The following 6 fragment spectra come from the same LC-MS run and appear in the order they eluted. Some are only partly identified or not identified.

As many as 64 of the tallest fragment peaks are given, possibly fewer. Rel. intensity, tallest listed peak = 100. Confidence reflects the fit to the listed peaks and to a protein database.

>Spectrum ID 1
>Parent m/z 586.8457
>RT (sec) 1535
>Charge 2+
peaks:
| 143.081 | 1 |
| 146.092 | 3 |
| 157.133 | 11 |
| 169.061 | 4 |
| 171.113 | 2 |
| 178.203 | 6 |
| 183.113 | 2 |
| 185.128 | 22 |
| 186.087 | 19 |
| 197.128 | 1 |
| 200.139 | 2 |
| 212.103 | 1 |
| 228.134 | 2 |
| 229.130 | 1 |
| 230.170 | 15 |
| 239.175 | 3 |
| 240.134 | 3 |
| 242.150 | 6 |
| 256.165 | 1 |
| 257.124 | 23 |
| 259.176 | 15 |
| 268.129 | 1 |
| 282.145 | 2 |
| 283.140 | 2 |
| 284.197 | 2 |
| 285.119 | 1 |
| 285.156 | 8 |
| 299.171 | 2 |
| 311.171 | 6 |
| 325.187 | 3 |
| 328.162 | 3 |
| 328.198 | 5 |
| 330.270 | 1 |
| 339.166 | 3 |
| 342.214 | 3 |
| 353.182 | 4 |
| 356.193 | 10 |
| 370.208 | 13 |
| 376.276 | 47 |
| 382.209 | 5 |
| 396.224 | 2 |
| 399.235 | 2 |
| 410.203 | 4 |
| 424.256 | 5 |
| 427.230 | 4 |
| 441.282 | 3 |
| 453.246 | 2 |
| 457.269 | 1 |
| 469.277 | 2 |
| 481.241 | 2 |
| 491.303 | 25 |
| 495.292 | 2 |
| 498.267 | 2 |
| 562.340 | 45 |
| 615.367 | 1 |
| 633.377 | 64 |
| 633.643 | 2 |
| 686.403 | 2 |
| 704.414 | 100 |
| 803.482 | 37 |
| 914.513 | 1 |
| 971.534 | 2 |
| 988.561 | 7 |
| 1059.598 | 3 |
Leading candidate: none found

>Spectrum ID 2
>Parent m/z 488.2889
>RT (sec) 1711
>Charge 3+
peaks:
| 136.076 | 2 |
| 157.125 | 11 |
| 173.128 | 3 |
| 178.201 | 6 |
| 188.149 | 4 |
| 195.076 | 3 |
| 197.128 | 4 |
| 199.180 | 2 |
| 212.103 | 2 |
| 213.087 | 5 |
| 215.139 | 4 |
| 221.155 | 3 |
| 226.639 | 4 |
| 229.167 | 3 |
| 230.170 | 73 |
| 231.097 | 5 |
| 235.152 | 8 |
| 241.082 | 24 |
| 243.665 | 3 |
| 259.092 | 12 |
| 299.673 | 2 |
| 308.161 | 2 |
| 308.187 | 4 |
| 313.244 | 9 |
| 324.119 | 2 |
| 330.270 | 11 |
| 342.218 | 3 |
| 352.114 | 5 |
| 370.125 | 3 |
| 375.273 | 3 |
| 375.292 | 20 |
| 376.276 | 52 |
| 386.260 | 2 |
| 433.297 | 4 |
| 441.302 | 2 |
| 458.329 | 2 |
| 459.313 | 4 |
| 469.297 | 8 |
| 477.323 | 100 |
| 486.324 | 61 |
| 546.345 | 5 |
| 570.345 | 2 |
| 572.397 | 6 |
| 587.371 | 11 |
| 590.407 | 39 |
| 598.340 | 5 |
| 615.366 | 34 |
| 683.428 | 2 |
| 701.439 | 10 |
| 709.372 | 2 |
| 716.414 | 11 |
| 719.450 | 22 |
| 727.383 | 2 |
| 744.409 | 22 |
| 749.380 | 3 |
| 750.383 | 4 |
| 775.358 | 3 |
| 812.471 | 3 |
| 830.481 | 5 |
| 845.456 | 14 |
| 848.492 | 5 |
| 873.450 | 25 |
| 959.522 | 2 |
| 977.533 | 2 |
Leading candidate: K(tmt)QEEELTK(tmt)
Assignment confidence: likely, 70%
Close rivals: (tmt)-KQEEELTK(tmt) (unlikely, 25%)
Localization is not certain.
Source protein: UBX domain-containing protein 4 (Ubxn4, Q8VCH8)
Peak identities (top candidate): 197.128 = int(LT-18), 215.139 = int(LT), 230.170 = tag ion, 231.097 = int(EE-28), 235.152 = b2-17^2, 241.082 = int(EE-18), 243.665 = b2^2, 259.092 = int(EE), 299.673 = b3-17^2, 308.187 = b3^2, 330.270 = a1, 376.276 = y1, 458.329 = a2, 459.313 = y2-18, 469.297 = b2-17, 477.323 = y2, 486.324 = b2, 572.397 = y3-18, 587.371 = a3, 590.407 = y3, 598.340 = b3-17, 615.366 = b3, 701.439 = y4-18, 716.414 = a4, 719.450 = y4, 727.383 = b4-17, 744.409 = b4, 830.481 = y5-18, 845.456 = a5, 848.492 = y5, 873.450 = b5, 959.522 = y6-18, 977.533 = y6

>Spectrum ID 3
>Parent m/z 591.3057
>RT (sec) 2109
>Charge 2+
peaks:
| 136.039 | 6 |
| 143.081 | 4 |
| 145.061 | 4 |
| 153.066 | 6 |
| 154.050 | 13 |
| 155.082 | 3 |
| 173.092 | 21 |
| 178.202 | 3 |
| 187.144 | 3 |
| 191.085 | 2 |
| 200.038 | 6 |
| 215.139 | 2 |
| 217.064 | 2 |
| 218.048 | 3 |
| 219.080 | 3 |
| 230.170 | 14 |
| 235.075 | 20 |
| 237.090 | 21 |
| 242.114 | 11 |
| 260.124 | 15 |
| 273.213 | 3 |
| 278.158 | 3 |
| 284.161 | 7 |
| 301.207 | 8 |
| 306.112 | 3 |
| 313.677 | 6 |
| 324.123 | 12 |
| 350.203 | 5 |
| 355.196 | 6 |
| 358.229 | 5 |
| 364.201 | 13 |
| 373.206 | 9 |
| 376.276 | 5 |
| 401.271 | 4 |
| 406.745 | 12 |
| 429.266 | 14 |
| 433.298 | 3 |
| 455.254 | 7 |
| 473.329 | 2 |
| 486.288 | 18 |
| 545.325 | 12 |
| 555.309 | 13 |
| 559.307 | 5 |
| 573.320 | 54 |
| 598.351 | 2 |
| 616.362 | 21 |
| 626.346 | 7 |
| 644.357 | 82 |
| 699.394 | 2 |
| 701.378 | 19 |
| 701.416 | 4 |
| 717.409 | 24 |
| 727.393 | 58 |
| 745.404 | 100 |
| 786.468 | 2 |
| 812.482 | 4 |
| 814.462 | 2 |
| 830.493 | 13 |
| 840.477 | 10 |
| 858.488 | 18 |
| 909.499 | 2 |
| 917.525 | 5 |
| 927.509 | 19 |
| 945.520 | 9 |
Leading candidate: (tmt)-AGAGSATLSM(ox)A
Assignment confidence: confident, 99%
Source protein: Malate dehydrogenase, mitochondrial (Mdh2, P08249) | Order taken from the database: M10-A11
Peak identities: 145.061 = int(GS), 173.092 = y2-64, 187.144 = int(TL-28), 215.139 = int(TL), 217.064 = int(SM(ox)-18), 219.080 = y2-18, 230.170 = tag ion, 235.075 = int(SM(ox)), 237.090 = y2, 260.124 = y3-64, 273.213 = a1, 301.207 = b1, 306.112 = y3-18, 324.123 = y3, 358.229 = b2, 373.206 = y4-64, 401.271 = a3, 429.266 = b3, 486.288 = b4, 545.325 = a5, 555.309 = b5-18, 559.307 = parent-64^2, 573.320 = b5, 616.362 = a6, 626.346 = b6-18, 644.357 = b6, 717.409 = a7, 727.393 = b7-18, 745.404 = b7, 830.493 = a8, 840.477 = b8-18, 858.488 = b8, 917.525 = a9, 927.509 = b9-18, 945.520 = b9

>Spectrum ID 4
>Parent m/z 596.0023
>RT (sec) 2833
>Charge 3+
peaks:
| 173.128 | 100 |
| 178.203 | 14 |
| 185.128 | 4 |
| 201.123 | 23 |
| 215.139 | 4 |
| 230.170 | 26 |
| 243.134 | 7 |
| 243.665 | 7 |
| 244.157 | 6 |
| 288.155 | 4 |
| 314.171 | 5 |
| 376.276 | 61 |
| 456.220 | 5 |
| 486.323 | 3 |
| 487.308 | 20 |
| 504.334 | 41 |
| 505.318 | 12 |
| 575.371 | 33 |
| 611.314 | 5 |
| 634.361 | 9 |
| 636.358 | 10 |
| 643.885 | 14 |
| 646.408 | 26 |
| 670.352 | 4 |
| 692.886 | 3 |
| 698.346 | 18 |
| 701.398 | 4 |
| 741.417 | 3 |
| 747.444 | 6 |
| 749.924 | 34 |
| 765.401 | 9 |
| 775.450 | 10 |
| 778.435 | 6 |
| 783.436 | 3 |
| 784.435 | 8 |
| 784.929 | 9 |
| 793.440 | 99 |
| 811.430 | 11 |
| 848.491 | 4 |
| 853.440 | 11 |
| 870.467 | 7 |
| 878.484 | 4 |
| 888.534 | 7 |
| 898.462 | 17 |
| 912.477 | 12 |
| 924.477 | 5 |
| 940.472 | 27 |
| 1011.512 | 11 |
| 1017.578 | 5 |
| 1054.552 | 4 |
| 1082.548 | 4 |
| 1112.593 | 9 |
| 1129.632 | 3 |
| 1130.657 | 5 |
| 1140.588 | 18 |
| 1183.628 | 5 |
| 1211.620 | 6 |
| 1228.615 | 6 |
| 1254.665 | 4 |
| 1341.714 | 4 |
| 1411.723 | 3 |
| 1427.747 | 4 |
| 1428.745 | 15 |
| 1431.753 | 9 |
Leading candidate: TVSPDRLELEAAQK(tmt)
Assignment confidence: confident, 99%
Source protein: Importin subunit beta-1 (Kpnb1, P70168) | Order taken from the database: T1-V2
Peak identities: 173.128 = a2, 201.123 = b2, 215.139 = int(LE-28), 230.170 = tag ion, 243.134 = int(LE), 244.157 = y2-17^2, 288.155 = b3, 314.171 = int(LEA), 376.276 = y1, 456.220 = int(SPDR), 486.323 = y2-18, 487.308 = y2-17, 504.334 = y2, 575.371 = y3, 611.314 = int(PDRLE), 643.885 = y9^2, 646.408 = y4, 692.886 = y10-17^2, 701.398 = y10^2, 741.417 = y11-17^2, 749.924 = y11^2, 775.450 = y5, 784.435 = y12-18^2, 784.929 = y12-17^2, 793.440 = y12^2, 870.467 = a8, 888.534 = y6, 898.462 = b8, 1017.578 = y7, 1112.593 = a10, 1130.657 = y8, 1140.588 = b10, 1183.628 = a11, 1211.620 = b11

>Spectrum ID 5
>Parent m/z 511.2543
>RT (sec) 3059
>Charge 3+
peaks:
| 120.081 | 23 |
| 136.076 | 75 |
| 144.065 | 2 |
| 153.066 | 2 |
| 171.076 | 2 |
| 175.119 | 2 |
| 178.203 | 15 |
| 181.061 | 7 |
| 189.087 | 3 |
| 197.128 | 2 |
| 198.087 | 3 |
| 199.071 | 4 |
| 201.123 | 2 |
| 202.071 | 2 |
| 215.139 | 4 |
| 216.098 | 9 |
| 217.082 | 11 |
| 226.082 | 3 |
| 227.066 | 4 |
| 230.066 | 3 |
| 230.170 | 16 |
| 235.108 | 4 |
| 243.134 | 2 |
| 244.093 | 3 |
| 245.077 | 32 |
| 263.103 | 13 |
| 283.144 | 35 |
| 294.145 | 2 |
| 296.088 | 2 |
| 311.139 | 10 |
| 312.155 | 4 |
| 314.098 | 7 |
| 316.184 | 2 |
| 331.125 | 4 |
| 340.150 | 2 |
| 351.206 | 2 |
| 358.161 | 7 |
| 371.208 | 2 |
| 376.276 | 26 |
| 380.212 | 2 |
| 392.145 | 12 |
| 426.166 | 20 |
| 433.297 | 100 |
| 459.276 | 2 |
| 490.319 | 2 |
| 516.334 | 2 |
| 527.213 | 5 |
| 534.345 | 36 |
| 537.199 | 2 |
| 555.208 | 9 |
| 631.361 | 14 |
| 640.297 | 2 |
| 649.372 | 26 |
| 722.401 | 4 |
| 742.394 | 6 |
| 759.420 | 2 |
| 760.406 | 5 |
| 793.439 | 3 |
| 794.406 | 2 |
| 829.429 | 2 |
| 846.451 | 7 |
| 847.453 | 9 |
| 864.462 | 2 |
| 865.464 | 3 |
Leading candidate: YFDEISQDTGK(tmt)
Assignment confidence: confident, 99%
Source protein: Eukaryotic peptide chain release factor subunit 1 (Etf1, Q8BWY3) | Order taken from the database: Y1-F2, S6-Q7
Peak identities: 120.081 = immonium F, 136.076 = immonium Y, 189.087 = int(DT-28), 198.087 = int(SQ-18), 199.071 = int(DT-18), 201.123 = int(IS), 215.139 = int(EI-28), 216.098 = int(SQ), 217.082 = int(DT), 227.066 = int(DE-18), 230.170 = tag ion, 235.108 = int(FD-28), 243.134 = int(EI), 244.093 = int(QD), 245.077 = int(DE), 263.103 = int(FD), 283.144 = a2, 311.139 = b2, 316.184 = y4-18^2, 331.125 = int(SQD), 340.150 = int(DEI-18), 358.161 = int(DEI), 376.276 = y1, 380.212 = y5-18^2, 392.145 = int(FDE), 426.166 = b3, 433.297 = y2, 516.334 = y3-18, 527.213 = a4, 534.345 = y3, 537.199 = b4-18, 555.208 = b4, 631.361 = y4-18, 649.372 = y4, 759.420 = y5-18, 760.406 = y5-17, 846.451 = y6-18, 864.462 = y6

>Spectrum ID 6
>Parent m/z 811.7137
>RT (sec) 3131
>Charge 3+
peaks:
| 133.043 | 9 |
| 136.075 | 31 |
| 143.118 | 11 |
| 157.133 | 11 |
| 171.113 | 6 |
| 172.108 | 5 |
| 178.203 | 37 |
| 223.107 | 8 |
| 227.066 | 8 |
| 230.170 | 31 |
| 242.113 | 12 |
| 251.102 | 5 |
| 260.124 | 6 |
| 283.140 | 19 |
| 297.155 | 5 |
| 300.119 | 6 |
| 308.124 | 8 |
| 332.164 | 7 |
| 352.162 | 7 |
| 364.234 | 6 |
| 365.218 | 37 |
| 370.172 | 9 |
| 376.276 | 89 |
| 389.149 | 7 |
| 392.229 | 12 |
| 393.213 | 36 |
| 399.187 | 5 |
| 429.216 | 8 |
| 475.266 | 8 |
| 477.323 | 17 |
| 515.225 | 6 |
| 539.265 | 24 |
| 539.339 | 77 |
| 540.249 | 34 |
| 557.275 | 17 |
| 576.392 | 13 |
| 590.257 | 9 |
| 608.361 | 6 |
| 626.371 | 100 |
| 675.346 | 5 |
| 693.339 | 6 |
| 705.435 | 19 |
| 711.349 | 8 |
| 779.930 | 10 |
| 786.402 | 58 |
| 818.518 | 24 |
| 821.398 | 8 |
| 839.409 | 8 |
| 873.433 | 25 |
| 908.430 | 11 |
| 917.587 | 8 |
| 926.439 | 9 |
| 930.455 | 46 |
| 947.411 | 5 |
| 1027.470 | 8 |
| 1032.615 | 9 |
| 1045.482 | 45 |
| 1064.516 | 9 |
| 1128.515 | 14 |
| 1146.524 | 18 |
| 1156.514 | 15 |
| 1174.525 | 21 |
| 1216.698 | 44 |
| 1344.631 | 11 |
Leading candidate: QPAIM(ox)PGQSYGLEDGSC(cam)SYK(tmt)
Assignment confidence: confident, 99%
Source protein: Heterogeneous nuclear ribonucleoprotein L (Hnrnpl, Q8R081) | Order taken from the database: Q1-A3, I4-M5, P6-G7
Peak identities: 133.043 = immonium C(cam), 136.075 = immonium Y, 143.118 = int(GL-28), 171.113 = int(GL), 223.107 = int(SY-28), 230.170 = tag ion, 251.102 = int(SY), 283.140 = int(PGQ), 297.155 = b3, 308.124 = int(SYG), 332.164 = int(AIM(ox)), 370.172 = int(PGQS), 376.276 = y1, 392.229 = b4-18, 393.213 = b4-17, 429.216 = int(PAIM(ox)), 539.265 = b5-18, 539.339 = y2, 540.249 = b5-17, 557.275 = b5, 590.257 = int(PGQSYG), 608.361 = y3-18, 626.371 = y3, 693.339 = b7-18, 711.349 = b7, 786.402 = y4, 821.398 = b8-18, 839.409 = b8, 873.433 = y5, 908.430 = b9-18, 926.439 = b9, 930.455 = y6, 1027.470 = y7-18, 1045.482 = y7, 1128.515 = b11-18, 1146.524 = b11, 1156.514 = y8-18, 1174.525 = y8, 1344.631 = y10

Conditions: The biological source of the sample is Mus musculus. Sample details: run type: fraction series; material: liver; genotype: Hlcs floxed; time: 24 h fasted; tmt mix: eGFP-injected control and iCre-injected Hlcs liver knockout; fraction: 24. The protein sample was treated with trypsin for digestion. The spectra come from Orbitrap Fusion Lumos, and fragmentation was by HCD.